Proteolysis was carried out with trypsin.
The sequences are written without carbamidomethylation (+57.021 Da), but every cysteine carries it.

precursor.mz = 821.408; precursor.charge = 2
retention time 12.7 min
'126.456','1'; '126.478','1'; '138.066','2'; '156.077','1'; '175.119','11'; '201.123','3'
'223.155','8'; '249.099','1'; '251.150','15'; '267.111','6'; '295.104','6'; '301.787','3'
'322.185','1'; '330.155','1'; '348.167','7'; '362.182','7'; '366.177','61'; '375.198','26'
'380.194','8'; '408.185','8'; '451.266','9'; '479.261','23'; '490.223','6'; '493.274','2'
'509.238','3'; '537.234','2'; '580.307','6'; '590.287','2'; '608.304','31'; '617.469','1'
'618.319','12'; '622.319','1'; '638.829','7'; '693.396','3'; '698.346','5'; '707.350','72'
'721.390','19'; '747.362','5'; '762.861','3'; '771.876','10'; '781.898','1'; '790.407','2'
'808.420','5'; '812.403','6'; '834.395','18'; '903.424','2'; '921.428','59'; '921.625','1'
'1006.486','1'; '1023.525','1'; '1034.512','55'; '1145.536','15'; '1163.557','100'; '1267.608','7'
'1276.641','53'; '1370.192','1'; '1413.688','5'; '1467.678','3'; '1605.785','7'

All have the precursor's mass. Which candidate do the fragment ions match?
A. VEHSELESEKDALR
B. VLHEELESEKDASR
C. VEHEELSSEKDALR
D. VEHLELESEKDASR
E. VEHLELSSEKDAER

VEHLELSSEKDAER (E).

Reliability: firm, 99%
Annotation: y1 = 175.119 | y3 = 375.198 | y4 = 490.223 | y5 = 618.319 | y6 = 747.362 | y7 = 834.395 | y8 = 921.428 | y9 = 1034.512 | y10 = 1163.557 | y11 = 1276.641 | y11++ = 638.829 | y12 = 1413.688 | y12++ = 707.350 | y13++ = 771.876 | b3 = 366.177 | b4 = 479.261 | b5 = 608.304 | b6 = 721.390 | b7 = 808.420 | b11 = 1267.608 | b13 = 1467.678 | y8-H2O = 903.424 | y10-H2O = 1145.536 | y12-H2O++ = 698.346 | y13-H2O++ = 762.861 | b3-H2O = 348.167 | b5-H2O = 590.287 | b7-H2O = 790.407 | b9-H2O = 1006.486 | a2 = 201.123 | a4 = 451.266 | a5 = 580.307 | a6 = 693.396 | prec-H2O++ = 812.403 | internal HL-CO = 223.155 | internal EH-H2O = 249.099 | internal HL = 251.150 | internal EH = 267.111 | internal EHL-H2O = 362.182 | internal EHL = 380.194 | internal HLEL = 493.274 | internal EHLE = 509.238